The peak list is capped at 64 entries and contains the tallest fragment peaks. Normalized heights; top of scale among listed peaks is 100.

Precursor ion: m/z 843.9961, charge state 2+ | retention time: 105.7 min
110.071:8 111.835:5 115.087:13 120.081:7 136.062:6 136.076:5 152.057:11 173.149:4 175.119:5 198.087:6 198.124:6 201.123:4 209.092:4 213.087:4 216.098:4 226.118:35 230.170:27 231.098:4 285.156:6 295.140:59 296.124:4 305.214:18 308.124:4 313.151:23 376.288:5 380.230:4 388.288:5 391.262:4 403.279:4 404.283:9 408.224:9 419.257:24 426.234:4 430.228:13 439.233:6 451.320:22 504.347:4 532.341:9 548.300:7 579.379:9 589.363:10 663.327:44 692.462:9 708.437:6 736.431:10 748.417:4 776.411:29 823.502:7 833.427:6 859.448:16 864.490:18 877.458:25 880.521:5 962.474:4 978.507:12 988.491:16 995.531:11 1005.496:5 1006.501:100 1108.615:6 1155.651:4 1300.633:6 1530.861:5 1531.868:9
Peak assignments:
y1 +K[TMTpro]	451.320
y2 +Q	579.379
y3 +L	692.462
y4 +M	823.502
y7 +GFQ	1155.651
b1 +[TMTpro]-N	419.257
b2 +L	532.341
b3 +G	589.363
b4 +F	736.431
b5 +Q	864.490
b6 +M	995.531
b7 +L	1108.615
b6-NH3	978.507
a1	391.262
a2	504.347
a4	708.437
imm F	120.081
intact tag	305.214
Likeliest peptide: [TMTpro]-NLGFQMLQK[TMTpro] (high, 99%)
Molecular formula: C64[13C]14H129N15[15N]4O19S | Monoisotopic mass: 1685.9784 Da | Precursor error: -0.4 ppm | Explained intensity: 24% | Cleavages seen: 8 of 8 | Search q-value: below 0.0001 | Protein match: SURP and G-patch domain-containing protein 2 (SUGP2, Q8IX01)

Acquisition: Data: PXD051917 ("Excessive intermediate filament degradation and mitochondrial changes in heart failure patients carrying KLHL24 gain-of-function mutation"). Derived from Homo sapiens. The proteins had been digested by trypsin. The measurements used Orbitrap Exploris 480 as the mass spectrometer and HCD for fragmentation.